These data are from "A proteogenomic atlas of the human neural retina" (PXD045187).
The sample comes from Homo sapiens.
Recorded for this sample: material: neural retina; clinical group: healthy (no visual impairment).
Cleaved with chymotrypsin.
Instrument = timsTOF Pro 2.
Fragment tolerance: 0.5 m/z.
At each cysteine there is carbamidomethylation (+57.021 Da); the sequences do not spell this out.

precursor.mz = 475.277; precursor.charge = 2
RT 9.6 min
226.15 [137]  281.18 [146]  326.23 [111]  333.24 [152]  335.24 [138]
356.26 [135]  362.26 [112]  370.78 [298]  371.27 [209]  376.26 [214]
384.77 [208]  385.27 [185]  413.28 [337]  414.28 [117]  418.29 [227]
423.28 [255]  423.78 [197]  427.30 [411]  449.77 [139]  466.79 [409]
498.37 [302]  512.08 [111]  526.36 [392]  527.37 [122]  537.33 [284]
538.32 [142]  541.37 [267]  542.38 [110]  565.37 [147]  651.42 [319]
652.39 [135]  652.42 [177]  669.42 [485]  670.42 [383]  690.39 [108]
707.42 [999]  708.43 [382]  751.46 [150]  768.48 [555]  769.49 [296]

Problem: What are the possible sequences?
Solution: NKGIKQVY
Estimated probability: 0.99

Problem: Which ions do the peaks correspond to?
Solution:
m/z 226.15: b2-17
m/z 281.18: y2
m/z 413.28: b4
m/z 414.28: b4 13C
m/z 418.29: y7^2
m/z 537.33: y4
m/z 541.37: b5
m/z 542.38: b5 13C
m/z 651.42: b6-18
m/z 669.42: b6
m/z 690.39: y6-17
m/z 707.42: y6
m/z 708.43: y6 13C
m/z 751.46: b7-17
m/z 768.48: b7
m/z 769.49: b7 13C

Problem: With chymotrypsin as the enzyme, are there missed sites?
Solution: It has none.

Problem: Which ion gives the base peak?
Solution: Ion y6 is the peak at m/z 707.42: the last 6 residues (GIKQVY), charge 1+.

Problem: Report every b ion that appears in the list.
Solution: b4, b5, b6 and b7.